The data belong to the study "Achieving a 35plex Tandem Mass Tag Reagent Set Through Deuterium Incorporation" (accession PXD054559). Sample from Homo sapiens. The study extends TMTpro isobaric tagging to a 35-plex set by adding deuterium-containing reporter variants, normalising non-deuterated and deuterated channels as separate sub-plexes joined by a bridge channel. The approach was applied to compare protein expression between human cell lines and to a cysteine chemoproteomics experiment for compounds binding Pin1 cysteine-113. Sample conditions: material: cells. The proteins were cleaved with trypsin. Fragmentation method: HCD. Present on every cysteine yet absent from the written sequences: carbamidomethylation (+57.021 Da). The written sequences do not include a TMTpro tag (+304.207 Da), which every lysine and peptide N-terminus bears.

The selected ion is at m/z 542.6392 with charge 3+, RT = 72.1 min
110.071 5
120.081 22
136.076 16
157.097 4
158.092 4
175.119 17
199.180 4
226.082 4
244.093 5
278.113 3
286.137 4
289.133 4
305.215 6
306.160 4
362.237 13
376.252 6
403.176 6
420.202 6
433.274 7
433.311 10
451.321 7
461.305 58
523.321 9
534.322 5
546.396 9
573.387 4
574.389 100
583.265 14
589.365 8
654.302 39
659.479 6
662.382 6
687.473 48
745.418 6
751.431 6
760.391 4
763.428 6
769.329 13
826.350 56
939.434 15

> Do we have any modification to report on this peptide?
No.

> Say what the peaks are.
  136.076 immonium Y
  158.092 y1-NH3
  175.119 y1
  244.093 internal-GDA
  278.113 internal-YN
  286.137 internal-LGD
  289.133 y2-NH3
  305.215 tag ion
  306.160 y2
  362.237 b1
  403.176 y3-NH3
  420.202 y3
  433.311 a2
  461.305 b2
  546.396 a3
  574.389 b3
  583.265 y4
  654.302 y5
  659.479 a4
  687.473 b4
  769.329 y6
  826.350 y7
  939.434 y8

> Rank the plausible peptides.
GVLLLGDAYNMR
Confidence: 99%

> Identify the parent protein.
Squalene monooxygenase (SQLE, Q14534), residues 402 to 413.

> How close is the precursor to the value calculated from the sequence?
The theoretical m/z is 542.6383, which gives an error of +1.6 ppm.